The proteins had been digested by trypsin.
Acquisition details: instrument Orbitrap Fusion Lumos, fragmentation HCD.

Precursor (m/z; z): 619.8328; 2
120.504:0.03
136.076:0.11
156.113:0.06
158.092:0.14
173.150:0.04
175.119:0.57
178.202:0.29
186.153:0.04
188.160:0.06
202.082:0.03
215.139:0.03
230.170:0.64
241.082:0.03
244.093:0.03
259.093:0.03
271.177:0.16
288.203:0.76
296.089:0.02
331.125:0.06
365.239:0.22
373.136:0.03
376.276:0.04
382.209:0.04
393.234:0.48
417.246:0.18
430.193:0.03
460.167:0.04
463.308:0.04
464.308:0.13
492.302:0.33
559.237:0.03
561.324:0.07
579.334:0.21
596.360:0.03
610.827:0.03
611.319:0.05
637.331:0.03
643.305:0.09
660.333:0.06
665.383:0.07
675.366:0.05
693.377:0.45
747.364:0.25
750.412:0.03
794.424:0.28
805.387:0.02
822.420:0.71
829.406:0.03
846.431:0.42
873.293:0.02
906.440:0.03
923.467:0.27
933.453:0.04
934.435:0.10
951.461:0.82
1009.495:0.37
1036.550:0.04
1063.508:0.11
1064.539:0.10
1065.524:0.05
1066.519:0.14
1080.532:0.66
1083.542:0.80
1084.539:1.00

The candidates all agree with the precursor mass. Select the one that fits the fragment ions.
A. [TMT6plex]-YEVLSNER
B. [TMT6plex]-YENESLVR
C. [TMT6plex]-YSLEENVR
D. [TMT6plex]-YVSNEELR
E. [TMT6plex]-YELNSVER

It is D, [TMT6plex]-YVSNEELR. Ion matches (b and y): 4 for A, 4 for B, 4 for C, 13 for D and 4 for E.

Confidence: confident, 99%
Annotation:
136.076 → imm. Y
158.092 → y1-NH3
175.119 → y1
202.082 → internal SN
230.170 → cleaved tag
241.082 → internal EE-H2O
244.093 → internal NE
259.093 → internal EE
271.177 → y2-NH3
288.203 → y2
331.125 → internal SNE
365.239 → a1
373.136 → internal NEE
393.234 → b1
417.246 → y3
430.193 → internal VSNE
460.167 → internal SNEE
464.308 → a2
492.302 → b2
561.324 → b3-H2O
579.334 → b3
610.827 → parent-H2O++
611.319 → parent-NH3++
643.305 → y5-NH3
660.333 → y5
665.383 → a4
675.366 → b4-H2O
693.377 → b4
747.364 → y6
794.424 → a5
805.387 → b5-NH3
822.420 → b5
829.406 → y7-NH3
846.431 → y7
923.467 → a6
933.453 → b6-H2O
934.435 → b6-NH3
951.461 → b6
1036.550 → a7
1064.539 → b7